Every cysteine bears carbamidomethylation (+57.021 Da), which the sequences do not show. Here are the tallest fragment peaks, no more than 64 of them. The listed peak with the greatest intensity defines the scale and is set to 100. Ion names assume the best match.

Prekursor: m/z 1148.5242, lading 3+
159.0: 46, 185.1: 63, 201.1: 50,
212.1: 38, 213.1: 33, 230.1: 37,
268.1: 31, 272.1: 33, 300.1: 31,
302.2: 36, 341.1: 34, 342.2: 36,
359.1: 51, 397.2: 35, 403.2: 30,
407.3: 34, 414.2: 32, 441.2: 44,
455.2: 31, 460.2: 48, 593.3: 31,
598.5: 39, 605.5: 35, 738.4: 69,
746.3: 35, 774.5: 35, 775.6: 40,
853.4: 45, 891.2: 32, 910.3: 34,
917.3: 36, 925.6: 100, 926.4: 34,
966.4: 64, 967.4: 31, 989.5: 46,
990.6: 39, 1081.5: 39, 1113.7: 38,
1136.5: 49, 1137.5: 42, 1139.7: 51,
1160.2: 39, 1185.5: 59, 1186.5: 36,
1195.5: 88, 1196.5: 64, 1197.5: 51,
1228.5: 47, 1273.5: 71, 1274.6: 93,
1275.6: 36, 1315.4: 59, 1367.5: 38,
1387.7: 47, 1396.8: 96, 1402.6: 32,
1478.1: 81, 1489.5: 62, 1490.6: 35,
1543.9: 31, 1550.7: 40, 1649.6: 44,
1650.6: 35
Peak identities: 185.1 = y1, 460.2 = y3, 738.4 = y5, 853.4 = y6, 966.4 = y7, 1081.5 = y8, 1228.5 = y9, 1315.4 = y10, 1402.6 = y11, 1489.5 = y12, 1274.6 = y22 2+, 1367.5 = y24 2+, 1478.1 = y26 2+, 159.0 = b2, 230.1 = b3, 359.1 = b4, 341.1 = b4-H2O, 967.4 = y7 iso1, 1490.6 = y12 iso1
Candidate sequences:
1) SAAEMYGSVTEHPSPSPLLSSSFDLDYDFQR[Label:13C(6)15N(4)] (confidence 0.99)
PTMs: a heavy SILAC label on R31 | Elemental formula: C145[13C]6H221N33[15N]4O53S | Monoisotopic mass: 3442.5539 Da | Precursor mass error: -0.9 ppm | Intensity explained: 33% | Backbone bonds with an ion: 16 of 30 | Precursor neutral mass: 3442.551 Da

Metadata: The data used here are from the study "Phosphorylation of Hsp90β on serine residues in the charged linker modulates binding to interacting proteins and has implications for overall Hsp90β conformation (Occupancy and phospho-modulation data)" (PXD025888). This one is from Homo sapiens. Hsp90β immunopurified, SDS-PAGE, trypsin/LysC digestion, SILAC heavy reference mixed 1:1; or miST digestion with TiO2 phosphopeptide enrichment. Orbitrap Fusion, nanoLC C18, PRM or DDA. Instrument = Orbitrap Fusion. MS2 resolution: low (0.5 m/z tolerance).